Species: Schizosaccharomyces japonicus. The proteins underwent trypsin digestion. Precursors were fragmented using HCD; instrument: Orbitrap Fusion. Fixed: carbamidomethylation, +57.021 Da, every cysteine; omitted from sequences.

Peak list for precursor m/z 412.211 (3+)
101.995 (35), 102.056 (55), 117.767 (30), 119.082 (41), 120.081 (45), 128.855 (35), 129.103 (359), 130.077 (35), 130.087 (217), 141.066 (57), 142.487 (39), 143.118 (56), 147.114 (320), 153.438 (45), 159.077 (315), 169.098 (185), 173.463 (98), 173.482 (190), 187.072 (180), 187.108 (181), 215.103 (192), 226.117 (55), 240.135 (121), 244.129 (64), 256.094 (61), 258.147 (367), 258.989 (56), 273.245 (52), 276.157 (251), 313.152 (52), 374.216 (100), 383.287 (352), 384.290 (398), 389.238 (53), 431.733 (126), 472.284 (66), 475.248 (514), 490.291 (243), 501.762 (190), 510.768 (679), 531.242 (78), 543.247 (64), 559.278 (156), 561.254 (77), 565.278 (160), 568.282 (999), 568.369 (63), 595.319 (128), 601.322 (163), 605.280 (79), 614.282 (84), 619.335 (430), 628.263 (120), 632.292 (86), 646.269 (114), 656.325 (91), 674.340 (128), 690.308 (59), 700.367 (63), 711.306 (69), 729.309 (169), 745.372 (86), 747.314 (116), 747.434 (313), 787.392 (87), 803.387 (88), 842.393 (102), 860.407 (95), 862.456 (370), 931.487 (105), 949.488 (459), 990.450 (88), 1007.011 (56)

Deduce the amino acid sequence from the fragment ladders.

The precursor ion (m/z 412.211, charge 3+) has a neutral mass of 1233.611 Da.

The y series goes from the C-terminus, and its starting value is water plus a proton (19.018):
y1 147.114: +128.096 = K
y2 276.157: +129.043 = E
y3 389.238: +113.081 = L/I
y4 490.291: +101.053 = T
y5 619.335: +129.044 = E
y6 747.434: +128.099 = K
y7 862.456: +115.022 = D
y8 949.488: +87.032 = S
The gap from the last y ion to the whole peptide (MH+) is 285.13, which corresponds to a gap (could be E + R, or V + W, in either order)

From these steps alone: [gap 285.13]SDKETLEK. Each L may be isoleucine.

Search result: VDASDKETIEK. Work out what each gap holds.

VDA accounts for the 285.13 gap (calc. 285.132).
Total: 1233.609 Da calculated, 1233.611 Da from the precursor.

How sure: very high
Identified fragments: 102.06 = E immonium; 129.10 = y1-H2O; 130.09 = y1-NH3; 141.07 = internal-AS-H2O; 147.11 = y1; 159.08 = internal-AS; 187.07 = internal-DA; 187.11 = a2; 215.10 = b2; 244.13 = internal-DK; 258.15 = a3; 276.16 = y2; 374.22 = y6 2+; 389.24 = y3; 431.73 = y7 2+; 472.28 = y4-H2O; 475.25 = y8 2+; 490.29 = y4; 501.76 = y9-H2O 2+; 510.77 = y9 2+; 559.28 = y10-H2O 2+; 568.28 = y10 2+; 601.32 = y5-H2O; 619.34 = y5; 747.43 = y6; 862.46 = y7; 931.49 = y8-H2O; 949.49 = y8